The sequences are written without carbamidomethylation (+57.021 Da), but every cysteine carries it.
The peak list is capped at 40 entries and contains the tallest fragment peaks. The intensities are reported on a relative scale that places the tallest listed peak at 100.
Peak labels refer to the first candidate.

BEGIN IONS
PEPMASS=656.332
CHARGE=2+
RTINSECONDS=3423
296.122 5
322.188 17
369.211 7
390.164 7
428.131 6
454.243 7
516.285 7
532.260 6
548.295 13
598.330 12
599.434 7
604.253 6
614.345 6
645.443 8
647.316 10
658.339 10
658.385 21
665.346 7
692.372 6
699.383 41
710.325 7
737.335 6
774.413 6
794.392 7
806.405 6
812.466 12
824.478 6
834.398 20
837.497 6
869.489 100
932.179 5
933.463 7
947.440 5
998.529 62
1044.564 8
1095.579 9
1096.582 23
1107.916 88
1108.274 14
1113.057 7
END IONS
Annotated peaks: 296.122 [b3-H2O], 322.188 [y2], 548.295 [y9++], 598.330 [y4], 699.383 [y5], 812.466 [y6], 869.489 [y7], 998.529 [y8], 1095.579 [y9]
Candidate: DTPEGLTYLFR
ID confidence: very strong, 99%
Next best: none
Modified residues: none; Elemental formula: C60H90N14O19; Bonds covered: 7 of 10; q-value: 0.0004; Measured neutral mass: 1310.649 Da; Order not fixed by the main ion series: D1-T2, Y8-L9, F10-R11

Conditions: Sampled organism(s): Arabidopsis thaliana. Sample details: extract: IgG bead affinity purification, in-gel tryptic digest. The peptides result from digestion with trypsin. Instrument | maXis.